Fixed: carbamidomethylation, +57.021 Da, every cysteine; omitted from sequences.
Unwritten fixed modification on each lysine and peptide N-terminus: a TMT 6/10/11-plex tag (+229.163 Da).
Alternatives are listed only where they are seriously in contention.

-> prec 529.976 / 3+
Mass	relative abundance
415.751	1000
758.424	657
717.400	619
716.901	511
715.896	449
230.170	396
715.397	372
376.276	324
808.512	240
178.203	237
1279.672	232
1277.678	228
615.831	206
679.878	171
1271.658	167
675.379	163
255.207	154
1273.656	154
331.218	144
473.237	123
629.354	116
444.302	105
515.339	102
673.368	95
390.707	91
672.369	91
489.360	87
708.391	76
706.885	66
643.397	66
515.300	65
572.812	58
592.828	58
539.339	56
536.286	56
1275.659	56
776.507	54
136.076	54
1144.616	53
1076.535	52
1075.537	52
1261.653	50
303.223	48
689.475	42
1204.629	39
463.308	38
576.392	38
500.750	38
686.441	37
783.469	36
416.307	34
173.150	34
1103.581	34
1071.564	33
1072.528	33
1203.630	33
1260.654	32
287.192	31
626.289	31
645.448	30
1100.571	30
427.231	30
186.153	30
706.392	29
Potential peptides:
1) TIAQDYGVLK + a sodium ion in place of a proton (+21.982 Da) (site open) 0.90
Peak identities:
tag ion	230.17
y1	376.28
y5	808.51
b1	331.22
y9++	629.35
b2	444.30
b3	515.34
y2	489.36
b4	643.40
y8++	572.81
imm Y	136.08
y8	1144.62
a1	303.22
a2	416.31
y4	645.45

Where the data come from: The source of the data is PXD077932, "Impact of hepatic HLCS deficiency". The sample is from Mus musculus. Recorded for this sample: run type: fraction series; material: liver; genotype: Hlcs floxed; time: 24 h fasted; tmt mix: eGFP-injected control and iCre-injected Hlcs liver knockout; fraction: 7. For digestion, trypsin was used. Instrument: Orbitrap Fusion Lumos; fragmentation: HCD.